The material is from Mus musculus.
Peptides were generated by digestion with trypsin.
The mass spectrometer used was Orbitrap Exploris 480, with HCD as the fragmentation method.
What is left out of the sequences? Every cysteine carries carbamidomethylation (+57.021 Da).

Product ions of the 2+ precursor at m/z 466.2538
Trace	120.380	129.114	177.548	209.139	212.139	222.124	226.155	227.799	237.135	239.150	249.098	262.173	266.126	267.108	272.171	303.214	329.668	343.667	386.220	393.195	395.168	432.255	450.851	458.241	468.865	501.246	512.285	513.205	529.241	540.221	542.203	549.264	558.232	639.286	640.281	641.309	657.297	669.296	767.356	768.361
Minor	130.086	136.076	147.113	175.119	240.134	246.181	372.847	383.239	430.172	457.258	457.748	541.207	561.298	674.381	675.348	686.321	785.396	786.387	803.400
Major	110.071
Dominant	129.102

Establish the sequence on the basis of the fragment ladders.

The precursor has m/z 466.2538 and charge 2+, which gives a neutral mass of 930.493 Da.

Stepping through the y ions from the C-terminus, beginning from water plus a proton (19.018):
y1 147.113: +128.095 = K
y2 246.181: +99.068 = V
y3 383.239: +137.058 = H
y4 512.285: +129.046 = E
y5 675.348: +163.063 = Y
y6 803.400: +128.052 = Q
The whole peptide (MH+) lies 128.10 above the last y ion, matching K

b series from the N-terminal end, starting value H+ (1.007):
b? 549.264: +548.257 = a gap (residues unknown)
b? 686.321: +137.057 = H
b? 785.396: +99.075 = V
What remains between the final b ion and the whole peptide (MH+, less water)? 128.09 = K

Peptide: KQYEHVK | calculated mass: 930.492 Da.

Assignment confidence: confident, 99%
Matched peaks: 110.071 = imm H | 129.102 = y1-H2O | 130.086 = y1-NH3 | 136.076 = imm Y | 147.113 = y1 | 209.139 = HV-CO internal | 237.135 = HV internal | 239.150 = b2-H2O | 240.134 = b2-NH3 | 246.181 = y2 | 249.098 = EH-H2O internal | 267.108 = EH internal | 329.668 = y5-NH3++ | 343.667 = b5++ | 383.239 = y3 | 393.195 = b6++ | 430.172 = YEH internal | 457.748 = prec-NH3++ | 512.285 = y4 | 529.241 = YEHV internal | 549.264 = b4 | 558.232 = QYEH internal | 669.296 = b5-NH3 | 675.348 = y5 | 686.321 = b5 | 768.361 = b6-NH3 | 785.396 = b6 | 786.387 = y6-NH3 | 803.400 = y6